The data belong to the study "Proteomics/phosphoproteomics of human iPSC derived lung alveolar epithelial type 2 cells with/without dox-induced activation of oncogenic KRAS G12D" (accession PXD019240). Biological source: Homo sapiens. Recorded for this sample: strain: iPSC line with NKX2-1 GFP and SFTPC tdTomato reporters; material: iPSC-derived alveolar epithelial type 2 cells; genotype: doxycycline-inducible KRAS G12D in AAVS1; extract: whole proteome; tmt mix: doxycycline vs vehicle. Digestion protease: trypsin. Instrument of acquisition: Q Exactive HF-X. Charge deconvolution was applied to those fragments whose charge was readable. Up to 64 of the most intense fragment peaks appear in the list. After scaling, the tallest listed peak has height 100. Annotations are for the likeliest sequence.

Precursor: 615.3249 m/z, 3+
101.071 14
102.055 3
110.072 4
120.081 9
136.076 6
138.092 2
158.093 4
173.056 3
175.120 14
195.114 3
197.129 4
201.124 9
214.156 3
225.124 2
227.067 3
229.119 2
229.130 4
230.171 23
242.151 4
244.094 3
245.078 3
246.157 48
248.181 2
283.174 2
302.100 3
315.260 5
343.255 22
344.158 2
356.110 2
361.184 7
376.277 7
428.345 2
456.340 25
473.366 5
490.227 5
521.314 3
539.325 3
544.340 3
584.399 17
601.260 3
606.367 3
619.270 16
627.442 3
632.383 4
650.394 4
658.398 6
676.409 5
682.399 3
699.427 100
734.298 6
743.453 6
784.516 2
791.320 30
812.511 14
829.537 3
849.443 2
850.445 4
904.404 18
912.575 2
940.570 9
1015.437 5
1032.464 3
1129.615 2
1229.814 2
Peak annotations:
y1 175.120
y2 246.157
y3 361.184
y4 490.227
y5 619.270
y6 734.298
y7 791.320
y8 904.404
y9 1032.464
b1 343.255
b2 456.340
b3 584.399
b4 699.427
b5 812.511
b6 940.570
y1-NH3 158.093
y2-NH3 229.130
y3-NH3 344.158
y5-H2O 601.260
y9-NH3 1015.437
b4-NH3 682.399
a1 315.260
a2 428.345
a5 784.516
a6 912.575
int(GD) 173.056
int(DL-CO) 201.124
int(LQ-CO) 214.156
int(DE-H2O) 227.067
int(DL) 229.119
int(LQ) 242.151
int(QD) 244.094
int(DE) 245.078
int(GDE) 302.100
imm. Q 101.071
imm. E 102.055
intact tag 230.171
Candidate sequences:
- (+229.16)-LLQDLQLGDEEDAR, probability 0.99
Mods: a TMT 6/10/11-plex tag on the N-terminus; Monoisotopic mass: 1842.9526 Da; Error: +0.1 ppm; Bond coverage: 13 of 13; Protein match: Ribosome biogenesis protein BMS1 homolog (BMS1, Q14692); Position in protein: 25-38; Organism: Homo sapiens; Neutral mass: 1842.953 Da; Residues whose order the peaks leave open: none